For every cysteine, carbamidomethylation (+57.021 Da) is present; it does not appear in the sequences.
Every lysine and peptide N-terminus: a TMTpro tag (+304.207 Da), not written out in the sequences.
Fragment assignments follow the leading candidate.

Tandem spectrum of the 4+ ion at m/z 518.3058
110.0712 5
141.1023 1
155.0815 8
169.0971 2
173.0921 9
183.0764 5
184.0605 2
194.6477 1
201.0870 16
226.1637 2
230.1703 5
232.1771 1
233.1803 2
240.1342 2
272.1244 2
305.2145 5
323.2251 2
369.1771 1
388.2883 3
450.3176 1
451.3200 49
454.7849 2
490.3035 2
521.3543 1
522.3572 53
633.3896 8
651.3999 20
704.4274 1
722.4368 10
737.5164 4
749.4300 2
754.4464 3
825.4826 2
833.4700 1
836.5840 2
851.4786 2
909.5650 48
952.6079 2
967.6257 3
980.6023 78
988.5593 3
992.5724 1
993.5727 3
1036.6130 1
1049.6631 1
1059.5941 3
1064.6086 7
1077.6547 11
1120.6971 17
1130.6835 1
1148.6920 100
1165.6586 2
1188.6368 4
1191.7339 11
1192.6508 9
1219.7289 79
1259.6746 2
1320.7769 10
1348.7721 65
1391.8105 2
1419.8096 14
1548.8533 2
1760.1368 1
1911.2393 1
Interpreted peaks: 451.3200 = y1+ +K | 226.1637 = y1++ | 522.3572 = y2+ +A | 651.3999 = y3+ +E | 722.4368 = y4+ +A | 851.4786 = y5+ +E | 737.5164 = b1+ +K | 909.5650 = b3+ +GD | 980.6023 = b4+ +A | 1077.6547 = b5+ +P | 1148.6920 = b6+ +A | 1219.7289 = b7+ +A | 1348.7721 = b8+ +E | 1419.8096 = b9+ +A | 1548.8533 = b10+ +E | 633.3896 = y3-H2O+ | 704.4274 = y4-H2O+ | 833.4700 = y5-H2O+ | 1130.6835 = b6-H2O+ | 952.6079 = a4+ | 1049.6631 = a5+ | 1120.6971 = a6+ | 1191.7339 = a7+ | 1320.7769 = a8+ | 1391.8105 = a9+ | 141.1023 = int AP-CO | 169.0971 = int AP | 173.0921 = int AE-CO | 183.0764 = int AE-H2O | 201.0870 = int AE | 240.1342 = int APA | 272.1244 = int AAE | 369.1771 = int PAAE | 305.2145 = tag ion
Ranking:
* KGDAPAAEAEAK: confident, 99%
Mass error: +0.1 ppm; Backbone bonds with an ion: 10 of 11; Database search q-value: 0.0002; Order taken from the database: G2-D3

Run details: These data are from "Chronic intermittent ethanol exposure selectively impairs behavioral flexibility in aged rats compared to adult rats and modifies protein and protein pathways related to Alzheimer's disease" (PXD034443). The sample comes from Rattus norvegicus. Experimental condition: material: hippocampus; time: young adult (8 weeks old at start); tmt mix: ethanol gavage and water gavage rats; fraction: 3. The proteins underwent trypsin digestion. Mass spectrometer used: Q Exactive HF.